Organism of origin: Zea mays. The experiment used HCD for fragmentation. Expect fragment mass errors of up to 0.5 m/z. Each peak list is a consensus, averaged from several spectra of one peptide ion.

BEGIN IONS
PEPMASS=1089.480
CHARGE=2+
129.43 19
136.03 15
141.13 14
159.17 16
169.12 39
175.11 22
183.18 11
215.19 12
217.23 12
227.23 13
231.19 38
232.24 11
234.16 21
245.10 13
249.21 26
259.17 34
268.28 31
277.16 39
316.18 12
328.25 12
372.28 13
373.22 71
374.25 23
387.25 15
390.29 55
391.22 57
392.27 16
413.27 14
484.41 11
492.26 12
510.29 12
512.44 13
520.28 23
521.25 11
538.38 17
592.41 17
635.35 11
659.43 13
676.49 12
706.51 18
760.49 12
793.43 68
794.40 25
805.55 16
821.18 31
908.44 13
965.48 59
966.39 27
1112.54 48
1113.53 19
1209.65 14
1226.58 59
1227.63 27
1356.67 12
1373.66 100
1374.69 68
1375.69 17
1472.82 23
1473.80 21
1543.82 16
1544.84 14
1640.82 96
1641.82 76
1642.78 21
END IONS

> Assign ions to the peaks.
  175.11 y1 +R
  232.24 y2 +G
  390.29 y4 +TG
  592.41 y6 +SD
  793.43 y8 +SN
  908.44 y9 +D
  965.48 y10 +G
  1112.54 y11 +F
  1226.58 y12 +N
  1373.66 y13 +F
  1543.82 y15 +AV
  1640.82 y16 +P
  821.18 y16++
  277.16 b2 +EF
  391.22 b3 +N
  538.38 b4 +F
  635.35 b5 +P
  805.55 b7 +AV
  215.19 y2-NH3
  372.28 y4-H2O
  1209.65 y12-NH3
  1356.67 y13-NH3
  259.17 b2-H2O
  373.22 b3-H2O
  520.28 b4-H2O
  249.21 a2
  510.29 a4
  706.51 y7 or b6
  1472.82 b13 or y14
  392.27 b3 13C
  794.40 y8 13C
  966.39 y10 13C
  1113.53 y11 13C
  1227.63 y12 13C
  1374.69 y13 13C
  1544.84 y15 13C
  1641.82 y16 13C

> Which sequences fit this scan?
EFNFPAVFNFGDSNSDTGGR
Estimated confidence: 99%

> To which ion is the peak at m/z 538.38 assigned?
You are looking at b4 at m/z 538.38, which corresponds to the first 4 residues (EFNF), charge 1+.

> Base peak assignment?
m/z 1373.66 is identified as y13, representing the last 13 residues (FNFGDSNSDTGGR), charge 1+.

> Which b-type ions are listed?
b2, b3, b4, b5 and b7.